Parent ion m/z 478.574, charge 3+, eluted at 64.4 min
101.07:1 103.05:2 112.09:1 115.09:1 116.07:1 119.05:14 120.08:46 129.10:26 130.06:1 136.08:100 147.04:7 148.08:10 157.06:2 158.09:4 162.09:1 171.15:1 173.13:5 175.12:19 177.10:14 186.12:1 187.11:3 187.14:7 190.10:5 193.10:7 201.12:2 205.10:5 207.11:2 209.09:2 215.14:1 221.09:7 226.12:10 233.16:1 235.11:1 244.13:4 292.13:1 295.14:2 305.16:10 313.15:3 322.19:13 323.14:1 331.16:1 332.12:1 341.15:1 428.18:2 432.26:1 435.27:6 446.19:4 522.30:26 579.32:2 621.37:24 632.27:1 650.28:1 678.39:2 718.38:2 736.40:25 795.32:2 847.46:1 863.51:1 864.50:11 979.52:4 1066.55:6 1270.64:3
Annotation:
y1	175.12
y2	322.19
y3	435.27
y4	522.30
y5	621.37
y6	736.40
y7	864.50
y8	979.52
y9	1066.55
y11	1270.64
b2	221.09
y1-NH3	158.09
y2-NH3	305.16
y6-H2O	718.38
y7-NH3	847.46
b6-NH3^2	341.15
b7-H2O	795.32
a2	193.10
internal SI-CO	173.13
internal GF-CO	177.10
internal VS	187.11
internal SI	201.12
internal GF	205.10
internal FS-CO	207.11
internal FS	235.11
internal DK	244.13
internal GFS	292.13
internal SDK-H2O	313.15
internal SDK	331.16
internal SDKD	446.19
imm(R-NH3)	112.09
imm(F)	120.08
imm(Y)	136.08
Putative peptide: YGFSDKDVSIFR
P(correct): 99%
Elemental formula: C66H96N16O20
Theoretical neutral mass: 1432.6987 Da
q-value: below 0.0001
Protein match: FeS assembly protein SufB (sufB, A0A0B6ASY4)
Position in protein: 13-24
Organism: Priestia megaterium
Precursor neutral mass: 1432.700 Da

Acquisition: Organism: Priestia megaterium NBRC 15308 = ATCC 14581. Sample conditions: strain: NBRC 15308 (ATCC 14581). Protease used: trypsin. Measured on Q Exactive.